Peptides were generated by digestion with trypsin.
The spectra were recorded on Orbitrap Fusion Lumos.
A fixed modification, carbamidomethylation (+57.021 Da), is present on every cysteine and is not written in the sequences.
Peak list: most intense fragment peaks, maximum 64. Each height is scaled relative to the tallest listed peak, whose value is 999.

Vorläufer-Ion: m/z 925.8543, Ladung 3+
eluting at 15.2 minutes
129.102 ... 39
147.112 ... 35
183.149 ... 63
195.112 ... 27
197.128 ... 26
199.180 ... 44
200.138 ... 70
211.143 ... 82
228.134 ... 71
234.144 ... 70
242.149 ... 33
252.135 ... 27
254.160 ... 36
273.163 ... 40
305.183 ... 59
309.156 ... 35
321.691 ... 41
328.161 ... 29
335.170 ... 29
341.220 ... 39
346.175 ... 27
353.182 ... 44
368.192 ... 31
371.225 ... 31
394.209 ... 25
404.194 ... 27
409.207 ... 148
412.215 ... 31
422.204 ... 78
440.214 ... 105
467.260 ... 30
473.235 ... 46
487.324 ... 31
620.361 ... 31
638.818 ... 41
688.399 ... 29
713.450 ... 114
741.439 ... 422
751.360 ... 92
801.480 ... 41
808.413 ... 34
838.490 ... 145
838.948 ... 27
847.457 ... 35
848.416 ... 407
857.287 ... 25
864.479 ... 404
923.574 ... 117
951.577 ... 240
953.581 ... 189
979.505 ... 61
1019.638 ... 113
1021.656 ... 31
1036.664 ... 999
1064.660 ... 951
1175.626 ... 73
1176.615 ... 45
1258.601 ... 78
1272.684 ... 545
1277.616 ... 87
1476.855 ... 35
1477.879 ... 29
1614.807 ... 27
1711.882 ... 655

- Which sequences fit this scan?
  {"RPPPPPVPLLPPGTSPPVDPFTTLASK": "near certain"}

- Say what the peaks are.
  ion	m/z
y1-H2O	129.102
y1	147.112
int PL-CO	183.149
int PP	195.112
int PV	197.128
int PL	211.143
y2	234.144
int PPG	252.135
b2	254.160
b5²⁺	273.163
y3	305.183
b6²⁺	321.691
int PFT	346.175
int PPGT	353.182
b7²⁺	371.225
int PPVD	409.207
int PPGTS	440.214
y6	620.361
b7	741.439
b8	838.490
y8-NH3	847.457
y8	864.479
b9	951.577
y9	979.505
a10	1036.664
b10	1064.660
y11	1175.626
y12	1272.684
y17	1711.882

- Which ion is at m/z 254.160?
  Ion b2 is the peak at m/z 254.160: the first 2 residues (RP), charge 1+.

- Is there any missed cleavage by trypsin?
  No missed sites.

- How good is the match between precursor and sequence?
  Theoretical m/z 925.8530; mass error +1.4 ppm.